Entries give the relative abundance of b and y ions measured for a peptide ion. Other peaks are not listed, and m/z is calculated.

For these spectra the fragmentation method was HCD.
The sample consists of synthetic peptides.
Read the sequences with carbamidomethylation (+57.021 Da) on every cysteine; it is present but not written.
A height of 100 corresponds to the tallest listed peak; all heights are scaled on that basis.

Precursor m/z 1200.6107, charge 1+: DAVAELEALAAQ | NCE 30
147.076: 5.0 [y1]
187.071: 5.0 [b2]
218.114: 6.0 [y2]
286.140: 27.0 [b3]
289.151: 3.0 [y3]
357.177: 28.0 [b4]
402.235: 2.0 [y4]
473.272: 4.0 [y5]
486.219: 60.0 [b5]
599.304: 51.0 [b6]
728.346: 57.0 [b7]
799.383: 100.0 [b8]
912.467: 24.0 [b9]
983.504: 9.0 [b10]

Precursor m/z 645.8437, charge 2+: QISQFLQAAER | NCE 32
175.119: 12.0 [y1]
242.150: 13.0 [b2]
304.162: 5.0 [y2]
329.182: 6.0 [b3]
375.199: 11.0 [y3]
446.236: 24.0 [y4]
574.294: 35.0 [y5]
687.378: 45.0 [y6]
834.447: 51.0 [y7]
962.505: 21.0 [y8]
1049.537: 100.0 [y9]
1162.621: 5.0 [y10]

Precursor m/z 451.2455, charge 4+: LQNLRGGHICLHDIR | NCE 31
175.119: 18.0 [y1]
242.150: 12.0 [b2]
270.648: 11.0 [y4(2+)]
288.203: 47.0 [y2]
327.190: 5.0 [y5(2+)]
356.193: 1.0 [b3]
403.230: 17.0 [y3]
407.205: 19.0 [y6(2+)]
438.744: 11.0 [b8(2+)]
445.235: 5.0 [y11(3+)]
463.747: 22.0 [y7(2+)]
482.930: 9.0 [y12(3+)]
495.286: 6.0 [b9(2+)]
520.944: 84.0 [y13(3+)]
532.277: 4.0 [y8(2+)]
540.289: 37.0 [y4]
560.788: 1.0 [y9(2+)]
563.630: 100.0 [y14(3+)]
575.301: 5.0 [b10(2+)]
589.298: 7.0 [y10(2+)]
653.373: 26.0 [y5]
723.891: 2.0 [y12(2+)]
739.421: 1.0 [b7]
757.886: 2.0 [b13(2+)]
780.912: 2.0 [y13(2+)]
813.404: 36.0 [y6]
876.480: 3.0 [b8]
926.488: 7.0 [y7]

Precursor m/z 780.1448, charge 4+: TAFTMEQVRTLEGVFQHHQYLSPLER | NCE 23
173.092: 44.4 [b2]
175.119: 11.1 [y1]
320.160: 16.7 [b3]
421.208: 5.6 [b4]
583.287: 5.6 [b10(2+)]
732.861: 11.1 [b13(2+)]
737.387: 66.7 [y18(3+)]
770.410: 11.1 [y19(3+)]
813.096: 11.1 [y20(3+)]
855.930: 11.1 [b15(2+)]
856.110: 27.8 [y21(3+)]
899.790: 44.4 [y22(3+)]
920.460: 16.7 [y15(2+)]
933.473: 72.2 [y23(3+)]
982.496: 100.0 [y24(3+)]

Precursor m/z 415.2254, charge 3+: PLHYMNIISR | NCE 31
174.605: 2.0 [b3(2+)]
175.119: 25.0 [y1]
256.137: 7.0 [b4(2+)]
262.151: 68.0 [y2]
321.657: 2.0 [b5(2+)]
348.203: 38.0 [b3]
375.235: 100.0 [y3]
378.679: 16.0 [b6(2+)]
488.319: 25.0 [y4]
511.266: 32.0 [b4]
517.266: 4.0 [y8(2+)]
602.362: 33.0 [y5]
642.307: 11.0 [b5]
733.403: 5.0 [y6]
756.350: 31.0 [b6]
869.434: 2.0 [b7]
896.466: 5.0 [y7]

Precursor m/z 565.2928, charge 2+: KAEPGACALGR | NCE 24
175.119: 3.0 [y1]
200.139: 12.0 [b2]
232.140: 4.0 [y2]
329.182: 62.0 [b3]
345.224: 3.0 [y3]
352.679: 1.0 [y7(2+)]
401.205: 14.0 [y8(2+)]
416.262: 4.0 [y4]
465.727: 6.0 [y9(2+)]
554.293: 2.0 [b6]
576.292: 8.0 [y5]
647.329: 2.0 [y6]
704.351: 7.0 [y7]
801.404: 100.0 [y8]
898.445: 1.0 [b9]
930.446: 20.0 [y9]
1001.483: 26.0 [y10]

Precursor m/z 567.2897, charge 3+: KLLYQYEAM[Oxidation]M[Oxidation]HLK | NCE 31
147.113: 51.8 [y1]
242.186: 19.6 [b2]
260.197: 33.9 [y2]
323.700: 16.1 [b5(2+)]
346.167: 5.4 [y5(2+)]
355.270: 33.9 [b3]
381.685: 28.6 [y6(2+)]
397.256: 19.6 [y3]
446.207: 8.9 [y7(2+)]
469.753: 3.6 [b7(2+)]
505.271: 3.6 [b8(2+)]
518.334: 55.4 [b4]
527.738: 25.0 [y8(2+)]
544.291: 26.8 [y4]
591.768: 12.5 [y9(2+)]
646.392: 92.9 [b5]
673.299: 30.4 [y10(2+)]
691.327: 35.7 [y5]
720.836: 14.3 [b11(2+)]
729.841: 41.1 [y11(2+)]
762.364: 100.0 [y6]
777.378: 5.4 [b12(2+)]
786.383: 26.8 [y12(2+)]
809.456: 50.0 [b6]
891.406: 50.0 [y7]
938.498: 19.6 [b7]
1009.535: 7.1 [b8]
1054.470: 39.3 [y8]
1182.528: 7.1 [y9]

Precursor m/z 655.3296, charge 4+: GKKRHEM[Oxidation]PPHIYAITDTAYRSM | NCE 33
150.058: 5.0 [y1]
186.124: 8.0 [b2]
237.090: 4.0 [y2]
314.219: 2.0 [b3]
364.673: 2.0 [y6(2+)]
393.191: 10.0 [y3]
405.545: 21.0 [b10(3+)]
442.232: 3.0 [b7(2+)]
443.240: 24.0 [b11(3+)]
497.594: 34.0 [b12(3+)]
521.273: 56.0 [b13(3+)]
539.285: 2.0 [b9(2+)]
556.255: 51.0 [y4]
558.968: 2.0 [b14(3+)]
579.287: 2.0 [y15(3+)]
592.651: 6.0 [b15(3+)]
607.814: 100.0 [b10(2+)]
627.292: 47.0 [y5]
628.299: 12.0 [y16(3+)]
630.993: 5.0 [b16(3+)]
664.356: 34.0 [b11(2+)]
664.676: 3.0 [b17(3+)]
728.340: 45.0 [y6]
736.421: 4.0 [b6]
745.888: 21.0 [b12(2+)]
781.406: 58.0 [b13(2+)]
837.948: 29.0 [b14(2+)]
843.367: 40.0 [y7]
883.457: 3.0 [b7]
888.472: 3.0 [b15(2+)]
944.414: 38.0 [y8]
945.986: 13.0 [b16(2+)]
996.510: 2.0 [b17(2+)]
1057.498: 9.0 [y9]
1128.535: 8.0 [y10]
1291.599: 4.0 [y11]

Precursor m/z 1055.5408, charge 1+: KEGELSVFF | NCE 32
258.145: 27.0 [b2]
444.209: 24.0 [b4]
557.293: 61.0 [b5]
644.325: 64.0 [b6]
743.393: 100.0 [b7]
890.462: 58.0 [b8]

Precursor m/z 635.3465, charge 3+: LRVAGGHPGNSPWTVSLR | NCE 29
175.119: 12.5 [y1]
346.204: 16.7 [b7(2+)]
375.235: 4.2 [y3]
423.241: 12.5 [b9(2+)]
429.745: 12.5 [y7(2+)]
474.303: 4.2 [y4]
480.262: 16.7 [b10(2+)]
523.778: 20.8 [b11(2+)]
554.341: 12.5 [b6]
575.351: 12.5 [y5]
607.320: 100.0 [y11(2+)]
665.344: 4.2 [b13(2+)]
691.400: 95.8 [b7]
761.430: 8.3 [y6]
858.483: 50.0 [y7]
945.515: 12.5 [y8]
1059.558: 12.5 [y9]
1116.580: 12.5 [y10]
1213.632: 8.3 [y11]

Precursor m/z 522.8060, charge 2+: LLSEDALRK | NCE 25
147.113: 12.0 [y1]
227.175: 41.0 [b2]
303.214: 3.0 [y2]
314.207: 6.0 [b3]
366.206: 1.0 [y6(2+)]
409.722: 52.0 [y7(2+)]
416.298: 2.0 [y3]
443.250: 1.0 [b4]
449.753: 3.0 [b8(2+)]
466.264: 34.0 [y8(2+)]
487.335: 8.0 [y4]
558.277: 3.0 [b5]
602.362: 15.0 [y5]
629.314: 1.0 [b6]
731.405: 11.0 [y6]
818.437: 100.0 [y7]
898.499: 7.0 [b8]
931.521: 10.0 [y8]

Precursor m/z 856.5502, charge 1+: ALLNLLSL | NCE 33
185.128: 32.0 [b2]
219.134: 8.0 [y2]
298.213: 40.0 [b3]
332.218: 2.0 [y3]
412.255: 100.0 [b4]
525.340: 71.0 [b5]
638.424: 9.0 [b6]
725.456: 2.0 [b7]